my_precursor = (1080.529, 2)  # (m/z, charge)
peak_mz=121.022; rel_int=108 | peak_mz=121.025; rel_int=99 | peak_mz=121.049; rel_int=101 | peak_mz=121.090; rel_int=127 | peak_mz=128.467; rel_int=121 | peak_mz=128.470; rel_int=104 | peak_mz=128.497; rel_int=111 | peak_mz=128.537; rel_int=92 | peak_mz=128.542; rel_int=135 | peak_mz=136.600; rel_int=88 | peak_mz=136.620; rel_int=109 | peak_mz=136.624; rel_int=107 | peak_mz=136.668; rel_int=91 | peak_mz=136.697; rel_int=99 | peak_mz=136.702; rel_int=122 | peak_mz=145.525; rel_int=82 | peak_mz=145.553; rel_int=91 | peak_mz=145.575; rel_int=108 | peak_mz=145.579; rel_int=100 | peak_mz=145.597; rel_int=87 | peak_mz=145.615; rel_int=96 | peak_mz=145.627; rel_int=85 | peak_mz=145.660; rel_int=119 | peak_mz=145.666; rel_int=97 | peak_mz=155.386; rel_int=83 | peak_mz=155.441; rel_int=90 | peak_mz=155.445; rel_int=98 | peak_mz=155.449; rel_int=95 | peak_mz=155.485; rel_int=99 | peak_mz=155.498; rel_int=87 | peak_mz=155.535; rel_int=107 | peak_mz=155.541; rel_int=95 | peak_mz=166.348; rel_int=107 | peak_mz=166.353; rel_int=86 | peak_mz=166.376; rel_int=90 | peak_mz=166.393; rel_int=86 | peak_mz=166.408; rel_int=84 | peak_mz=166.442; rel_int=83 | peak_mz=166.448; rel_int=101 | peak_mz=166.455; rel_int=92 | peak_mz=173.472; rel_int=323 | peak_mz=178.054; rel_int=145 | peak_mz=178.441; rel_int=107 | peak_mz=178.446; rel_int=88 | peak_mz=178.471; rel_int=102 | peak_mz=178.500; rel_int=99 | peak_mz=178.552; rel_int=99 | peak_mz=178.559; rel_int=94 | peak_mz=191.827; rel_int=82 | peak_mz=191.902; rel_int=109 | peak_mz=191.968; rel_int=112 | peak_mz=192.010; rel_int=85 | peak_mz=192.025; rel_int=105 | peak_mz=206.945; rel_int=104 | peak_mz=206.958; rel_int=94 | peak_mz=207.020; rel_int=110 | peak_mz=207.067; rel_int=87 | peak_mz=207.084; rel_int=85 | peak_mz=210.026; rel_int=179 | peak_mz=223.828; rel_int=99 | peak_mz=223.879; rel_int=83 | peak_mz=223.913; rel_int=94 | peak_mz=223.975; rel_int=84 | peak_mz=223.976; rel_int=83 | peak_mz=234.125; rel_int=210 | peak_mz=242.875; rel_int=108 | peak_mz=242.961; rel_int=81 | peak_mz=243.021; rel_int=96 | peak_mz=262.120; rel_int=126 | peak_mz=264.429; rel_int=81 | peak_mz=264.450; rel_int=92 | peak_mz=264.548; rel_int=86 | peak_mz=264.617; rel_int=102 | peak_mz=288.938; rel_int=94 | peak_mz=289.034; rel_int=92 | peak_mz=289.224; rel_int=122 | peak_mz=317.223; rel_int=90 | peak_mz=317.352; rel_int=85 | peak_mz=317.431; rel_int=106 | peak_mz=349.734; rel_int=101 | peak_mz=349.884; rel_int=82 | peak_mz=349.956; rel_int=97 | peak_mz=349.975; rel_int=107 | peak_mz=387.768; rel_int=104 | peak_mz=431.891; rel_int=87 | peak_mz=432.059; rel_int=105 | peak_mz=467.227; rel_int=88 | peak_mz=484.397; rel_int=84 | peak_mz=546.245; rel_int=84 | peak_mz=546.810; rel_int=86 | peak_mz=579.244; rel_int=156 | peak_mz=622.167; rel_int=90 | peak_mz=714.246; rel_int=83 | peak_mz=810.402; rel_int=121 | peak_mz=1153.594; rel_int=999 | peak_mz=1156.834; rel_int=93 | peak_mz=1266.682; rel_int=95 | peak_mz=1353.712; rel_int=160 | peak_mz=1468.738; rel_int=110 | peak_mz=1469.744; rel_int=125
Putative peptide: [Carbamidomethyl]-GFTTDLDSLPFVTEIYER, probability 40%
Neutral mass: 2159.043 Da
What each peak is:
467.23 y3 +YER
810.40 y6 +TEI
1153.59 y9 +PFV
1266.68 y10 +L
1353.71 y11 +S
1468.74 y12 +D
262.12 b2 +[Carbamidomethyl]-GF
579.24 b5 +TTD
234.13 a2
1469.74 y12 M+1

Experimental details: The sample was obtained from Candidatus Kuenenia stuttgartensis. Recorded for this sample: run type: fraction series; strain: CSTR1; material: cell extract; extract: size exclusion fraction F3 (0.5 mL); fraction: F3. Enzyme used for proteolysis: trypsin. Mass spectrometer Orbitrap Fusion, fragmentation HCD.